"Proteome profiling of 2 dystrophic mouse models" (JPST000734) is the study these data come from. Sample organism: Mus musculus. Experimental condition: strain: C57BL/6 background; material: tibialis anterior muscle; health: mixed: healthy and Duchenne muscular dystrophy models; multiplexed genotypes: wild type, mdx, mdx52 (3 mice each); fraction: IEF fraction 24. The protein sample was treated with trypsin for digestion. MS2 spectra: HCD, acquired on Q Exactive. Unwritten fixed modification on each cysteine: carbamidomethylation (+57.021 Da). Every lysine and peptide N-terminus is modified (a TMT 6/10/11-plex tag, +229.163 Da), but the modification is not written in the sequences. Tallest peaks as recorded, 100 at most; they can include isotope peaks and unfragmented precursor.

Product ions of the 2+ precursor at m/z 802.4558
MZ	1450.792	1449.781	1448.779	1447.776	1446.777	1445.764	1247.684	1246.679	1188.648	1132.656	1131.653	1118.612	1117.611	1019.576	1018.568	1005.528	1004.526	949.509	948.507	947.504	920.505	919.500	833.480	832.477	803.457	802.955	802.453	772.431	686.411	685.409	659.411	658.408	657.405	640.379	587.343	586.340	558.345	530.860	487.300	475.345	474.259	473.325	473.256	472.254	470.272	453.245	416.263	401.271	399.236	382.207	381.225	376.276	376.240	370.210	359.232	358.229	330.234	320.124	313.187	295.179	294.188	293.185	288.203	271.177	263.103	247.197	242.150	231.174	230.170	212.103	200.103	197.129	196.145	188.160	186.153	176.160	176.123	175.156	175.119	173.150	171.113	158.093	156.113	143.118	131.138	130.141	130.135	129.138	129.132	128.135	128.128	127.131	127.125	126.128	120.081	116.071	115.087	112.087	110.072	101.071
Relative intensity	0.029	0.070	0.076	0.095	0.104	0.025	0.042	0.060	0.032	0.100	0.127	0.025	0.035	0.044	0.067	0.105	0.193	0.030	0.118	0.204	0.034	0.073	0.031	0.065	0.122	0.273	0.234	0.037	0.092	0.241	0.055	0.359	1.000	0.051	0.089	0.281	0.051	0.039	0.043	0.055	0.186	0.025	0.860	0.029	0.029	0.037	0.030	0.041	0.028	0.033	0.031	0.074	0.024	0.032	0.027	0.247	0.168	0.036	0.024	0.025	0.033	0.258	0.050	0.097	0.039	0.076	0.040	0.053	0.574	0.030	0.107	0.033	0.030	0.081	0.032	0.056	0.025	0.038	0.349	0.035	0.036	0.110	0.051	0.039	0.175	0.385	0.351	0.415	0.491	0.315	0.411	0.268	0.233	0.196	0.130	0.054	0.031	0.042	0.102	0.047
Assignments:
175.119,y1 +R
288.203,y2 +I
416.263,y3 +Q
487.300,y4 +A
657.405,y6 +GI
772.431,y7 +D
919.500,y8 +F
1018.568,y9 +V
1131.653,y10 +I
1246.679,y11 +D
358.229,b1 +Q
473.256,b2 +D
586.340,b3 +I
685.409,b4 +V
832.477,b5 +F
947.504,b6 +D
1004.526,b7 +G
1117.611,b8 +I
1188.648,b9 +A
158.093,y1-17
271.177,y2-17
399.236,y3-17
470.272,y4-17
640.379,y6-17
330.234,a1
558.345,a3
802.453,prec^2
143.118,internal-GI-28
171.113,internal-GI
200.103,internal-AQ
242.150,internal-QI
263.103,internal-FD
313.187,internal-IAQ
320.124,internal-FDG
370.210,internal-GIAQ
101.071,immonium Q
112.087,immonium R-17
120.081,immonium F
230.170,cleaved tag
126.128,reporter
127.125,reporter
127.131,reporter
128.128,reporter
128.135,reporter
129.132,reporter
129.138,reporter
130.135,reporter
130.141,reporter
131.138,reporter
176.123,y1 13C
231.174,cleaved tag 13C
359.232,b1 13C
474.259,b2 13C
587.343,b3 13C
658.408,y6 13C
659.411,y6 13C2
686.411,b4 13C
802.955,prec^2 13C
803.457,prec^2 13C2
833.480,b5 13C
920.505,y8 13C
948.507,b6 13C
949.509,b6 13C2
1005.528,b7 13C
1019.576,y9 13C
1118.612,b8 13C
1132.656,y10 13C
1247.684,y11 13C
Peptide call: QDIVFDGIAQIR
Confidence: 99%
Not ruled out: n/a
Modified residues: only the fixed ones
Chemical formula: C69[13C]4H119N18[15N]O21
Calculated monoisotopic mass: 1602.8932 Da
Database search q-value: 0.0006
Protein match: 72 kDa type IV collagenase (Mmp2, P33434)
Location: 473-484
Protein's organism: Mus musculus
Observed mass: 1602.897 Da
Order taken from the database: none